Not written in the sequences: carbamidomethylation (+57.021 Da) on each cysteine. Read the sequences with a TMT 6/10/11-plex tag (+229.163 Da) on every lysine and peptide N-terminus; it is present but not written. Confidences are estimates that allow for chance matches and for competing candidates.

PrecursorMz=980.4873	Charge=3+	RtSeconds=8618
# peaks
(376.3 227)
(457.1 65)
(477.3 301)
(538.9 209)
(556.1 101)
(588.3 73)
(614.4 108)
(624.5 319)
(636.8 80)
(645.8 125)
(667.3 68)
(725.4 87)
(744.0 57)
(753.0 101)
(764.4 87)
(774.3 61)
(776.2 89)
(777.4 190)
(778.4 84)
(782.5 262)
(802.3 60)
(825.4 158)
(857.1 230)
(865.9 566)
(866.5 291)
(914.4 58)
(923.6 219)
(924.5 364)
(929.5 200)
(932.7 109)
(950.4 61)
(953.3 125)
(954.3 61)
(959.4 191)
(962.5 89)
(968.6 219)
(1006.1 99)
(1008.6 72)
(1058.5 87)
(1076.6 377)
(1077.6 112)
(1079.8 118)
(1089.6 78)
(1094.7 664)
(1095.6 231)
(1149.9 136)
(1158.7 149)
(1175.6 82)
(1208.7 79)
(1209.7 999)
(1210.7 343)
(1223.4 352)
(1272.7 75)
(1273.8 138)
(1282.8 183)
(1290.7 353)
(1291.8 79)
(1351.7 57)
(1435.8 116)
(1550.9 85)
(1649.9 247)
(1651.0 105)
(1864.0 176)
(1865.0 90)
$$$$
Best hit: GVVEYFGLDPEDVDVM(ox)M(ox)GTFTK, probability 0.99
Modified residues: oxidation on M16 and oxidation on M17 | Formula: C126[13C]8H205N25[15N]2O42S2 | Explained intensity: 85% | Organism: Homo sapiens | Neutral mass: 2938.440 Da
Fragment ions: y1 376.3; y2 477.3; y3 624.5; y4 725.4; y5 782.5; y6 929.5; y7 1076.6; y7^2 538.9; y8 1175.6; y8^2 588.3; y9 1290.7; y9^2 645.8; y11^2 753.0; y13^2 865.9; y16^2 1008.6; b4 614.4; b5 777.4; b6 924.5; b8 1094.7; b9 1209.7; b11 1435.8; b12 1550.9; b12^2 776.2; b13 1649.9; b13^2 825.4; b15 1864.0; b15^2 932.7; b16^2 1006.1; b17^2 1079.8; b19^2 1158.7; b21^2 1282.8; y5-H2O 764.4; y7-H2O 1058.5; y9-H2O 1272.7; y9-H2O^2 636.8; y11-H2O^2 744.0; y13-H2O^2 857.1; y14-H2O^2 914.4; b20-H2O^2 1223.4; b21-H2O^2 1273.8; y14^2 or b15-H2O^2 923.6; b5 isotope 778.4; y7 isotope 1077.6; b8 isotope 1095.6; b9 isotope 1210.7; y9 isotope 1291.8; b13 isotope 1651.0; b15 isotope 1865.0

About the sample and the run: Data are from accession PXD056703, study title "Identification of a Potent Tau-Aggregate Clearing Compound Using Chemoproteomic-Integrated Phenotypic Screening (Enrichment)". Organism(s): Homo sapiens. Sample conditions: strain: SH-SY5Y; material: cell lysate; extract: streptavidin enrichment of probe-labelled proteins. Enzyme: trypsin. MS/MS on Orbitrap Fusion Lumos, fragmentation by CID. Fragment m/z values are accurate only to about 0.5.